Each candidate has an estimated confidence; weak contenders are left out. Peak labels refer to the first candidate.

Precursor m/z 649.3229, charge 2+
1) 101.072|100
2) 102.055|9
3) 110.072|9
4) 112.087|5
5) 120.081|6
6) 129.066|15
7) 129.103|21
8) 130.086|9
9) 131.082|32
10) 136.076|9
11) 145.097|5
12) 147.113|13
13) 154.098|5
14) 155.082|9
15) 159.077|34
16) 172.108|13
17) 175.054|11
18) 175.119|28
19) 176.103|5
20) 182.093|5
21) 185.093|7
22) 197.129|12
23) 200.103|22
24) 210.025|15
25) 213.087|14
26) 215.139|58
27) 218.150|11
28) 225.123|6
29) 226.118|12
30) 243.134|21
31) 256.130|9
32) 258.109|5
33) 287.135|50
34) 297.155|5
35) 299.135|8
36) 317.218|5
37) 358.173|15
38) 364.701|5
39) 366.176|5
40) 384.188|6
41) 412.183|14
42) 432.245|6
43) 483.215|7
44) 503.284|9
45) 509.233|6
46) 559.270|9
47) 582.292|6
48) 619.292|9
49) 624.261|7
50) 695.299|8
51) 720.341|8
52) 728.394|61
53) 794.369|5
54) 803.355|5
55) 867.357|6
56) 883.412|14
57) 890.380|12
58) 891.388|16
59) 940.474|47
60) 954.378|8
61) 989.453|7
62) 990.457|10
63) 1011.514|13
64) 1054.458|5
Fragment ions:
* 147.11 = y_1 +K
* 317.22 = y_3 +AV
* 432.25 = y_4 +D
* 503.28 = y_5 +A
* 728.39 = y_7 +PQ
* 364.70 = y_7²⁺
* 940.47 = y_9 +PD
* 1011.51 = y_10 +A
* 159.08 = b_2 +SA
* 287.14 = b_3 +Q
* 358.17 = b_4 +A
* 129.10 = y_1-H2O
* 130.09 = y_1-NH3
* 131.08 = a_2
* 258.11 = ADA internal
* 297.16 = QAP internal
* 412.18 = QAPD internal
* 509.23 = PDPQA internal
* 582.29 = PQADAV internal
* 624.26 = PDPQAD internal
* 101.07 = Imm-Q
Putative peptide: SAQAPDPQADAVK
Reliability: 99%
Not ruled out: nothing close
Mods: none
Molecular formula: C54H88N16O21
Calculated monoisotopic mass: 1296.6310 Da
Error: +0.2 ppm
Matched intensity: 50%
From protein: Probable thiol:disulfide interchange protein DsbC (dsbC, Q7WEL4)
Position in protein: 66-78
Taxon: Bordetella bronchiseptica

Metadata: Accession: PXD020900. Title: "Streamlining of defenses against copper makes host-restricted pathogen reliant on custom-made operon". Sample from Bordetella bronchiseptica. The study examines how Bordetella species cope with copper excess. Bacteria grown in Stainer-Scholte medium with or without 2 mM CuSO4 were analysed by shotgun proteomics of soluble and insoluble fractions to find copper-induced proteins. Sample details: material: cells; medium: Stainer-Scholte medium. Proteins were subjected to digestion with trypsin. Acquisition instrument: Q Exactive.